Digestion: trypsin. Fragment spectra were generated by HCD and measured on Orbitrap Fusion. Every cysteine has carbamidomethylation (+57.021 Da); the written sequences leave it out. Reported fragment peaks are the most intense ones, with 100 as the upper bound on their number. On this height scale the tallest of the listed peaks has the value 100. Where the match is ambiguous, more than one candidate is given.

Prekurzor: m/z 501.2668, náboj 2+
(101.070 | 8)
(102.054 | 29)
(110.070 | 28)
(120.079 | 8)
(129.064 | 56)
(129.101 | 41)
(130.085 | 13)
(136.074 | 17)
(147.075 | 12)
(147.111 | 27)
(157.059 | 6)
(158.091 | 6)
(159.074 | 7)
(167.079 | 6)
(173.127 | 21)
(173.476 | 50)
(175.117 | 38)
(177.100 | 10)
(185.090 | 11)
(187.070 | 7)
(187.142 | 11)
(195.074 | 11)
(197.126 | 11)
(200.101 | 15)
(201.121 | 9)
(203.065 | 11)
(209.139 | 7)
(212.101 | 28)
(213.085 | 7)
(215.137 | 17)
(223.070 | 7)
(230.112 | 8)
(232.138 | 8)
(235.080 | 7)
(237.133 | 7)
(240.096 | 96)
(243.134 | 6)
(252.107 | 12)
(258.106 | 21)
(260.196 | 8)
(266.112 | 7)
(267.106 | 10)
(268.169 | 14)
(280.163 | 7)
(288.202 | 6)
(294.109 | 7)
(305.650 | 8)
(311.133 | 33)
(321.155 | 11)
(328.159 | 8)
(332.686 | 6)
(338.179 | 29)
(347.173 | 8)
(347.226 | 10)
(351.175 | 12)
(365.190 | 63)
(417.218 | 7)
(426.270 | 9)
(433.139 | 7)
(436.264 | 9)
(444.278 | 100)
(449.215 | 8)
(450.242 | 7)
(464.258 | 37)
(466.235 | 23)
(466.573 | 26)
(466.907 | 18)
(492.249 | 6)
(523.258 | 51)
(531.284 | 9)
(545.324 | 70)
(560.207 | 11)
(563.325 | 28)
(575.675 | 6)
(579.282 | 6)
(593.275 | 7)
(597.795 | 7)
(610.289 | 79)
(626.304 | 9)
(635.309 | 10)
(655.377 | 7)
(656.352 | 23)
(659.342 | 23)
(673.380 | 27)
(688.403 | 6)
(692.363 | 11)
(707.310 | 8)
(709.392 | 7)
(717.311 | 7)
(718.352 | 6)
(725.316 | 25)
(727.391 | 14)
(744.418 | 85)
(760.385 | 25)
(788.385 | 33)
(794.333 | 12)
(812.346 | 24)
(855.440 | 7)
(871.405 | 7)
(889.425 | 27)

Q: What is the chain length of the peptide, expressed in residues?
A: 9 residues.

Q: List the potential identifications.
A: EQAQTPSLK - 99%

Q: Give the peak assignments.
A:
444.278 → y4
240.096 → b2-H2O
744.418 → y7
545.324 → y5
129.101 → y1-H2O
311.133 → b3-H2O
102.054 → a1
673.380 → y6
147.111 → y1
656.352 → y6-NH3
258.106 → b2
727.391 → y7-NH3
130.085 → y1-NH3
347.226 → y3
426.270 → y4-H2O
260.196 → y2
101.070 → imm Q
230.112 → a2
328.159 → int. QAQ
655.377 → y6-H2O
Apparently also in the isolation window: INHVVESDSGQYR [z=3] - y1 175.117, y2 338.179, b3 365.190, b4 464.258, y3 466.235, y4 523.258, b5 563.325, y5 610.289, b6 692.363, y6 725.316, y7 812.346